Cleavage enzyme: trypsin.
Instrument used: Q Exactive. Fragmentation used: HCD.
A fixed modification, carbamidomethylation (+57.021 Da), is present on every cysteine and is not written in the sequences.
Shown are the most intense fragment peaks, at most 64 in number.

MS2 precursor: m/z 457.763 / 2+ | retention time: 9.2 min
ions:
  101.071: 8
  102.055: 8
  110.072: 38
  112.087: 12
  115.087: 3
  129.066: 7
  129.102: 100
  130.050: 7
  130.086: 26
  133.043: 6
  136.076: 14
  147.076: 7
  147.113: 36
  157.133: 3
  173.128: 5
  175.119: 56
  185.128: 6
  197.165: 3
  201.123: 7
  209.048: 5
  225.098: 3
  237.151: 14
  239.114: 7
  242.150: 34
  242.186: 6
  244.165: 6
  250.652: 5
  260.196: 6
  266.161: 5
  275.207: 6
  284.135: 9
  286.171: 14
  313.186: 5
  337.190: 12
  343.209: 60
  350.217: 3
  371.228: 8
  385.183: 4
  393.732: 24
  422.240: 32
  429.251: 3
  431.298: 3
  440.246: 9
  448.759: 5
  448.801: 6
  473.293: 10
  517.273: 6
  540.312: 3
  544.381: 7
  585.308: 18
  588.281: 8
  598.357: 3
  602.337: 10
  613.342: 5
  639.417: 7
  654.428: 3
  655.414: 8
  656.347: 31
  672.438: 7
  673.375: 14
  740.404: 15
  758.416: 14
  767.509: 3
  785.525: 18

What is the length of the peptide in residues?
Its length is 9 residues.

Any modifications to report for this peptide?
No, none to report.

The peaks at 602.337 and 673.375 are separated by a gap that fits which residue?
It works out to 71.038, which fits alanine (A) (residue mass 71.037).

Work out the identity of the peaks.
175.119 (y1) | 473.293 (y4) | 237.151 (y4++) | 602.337 (y5) | 673.375 (y6) | 337.190 (y6++) | 393.732 (y7++) | 429.251 (y8++) | 129.066 (b2) | 242.150 (b3) | 313.186 (b4) | 740.404 (b8) | 585.308 (y5-NH3) | 656.347 (y6-NH3) | 101.071 (a2) | 448.759 (prec-H2O++) | 102.055 (Imm-E) | 112.087 (Imm-R-NH3)

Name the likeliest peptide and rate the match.
GALAEAARR - very high

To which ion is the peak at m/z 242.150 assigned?
m/z 242.150, ion b3, the first 3 residues (GAL), charge 1+.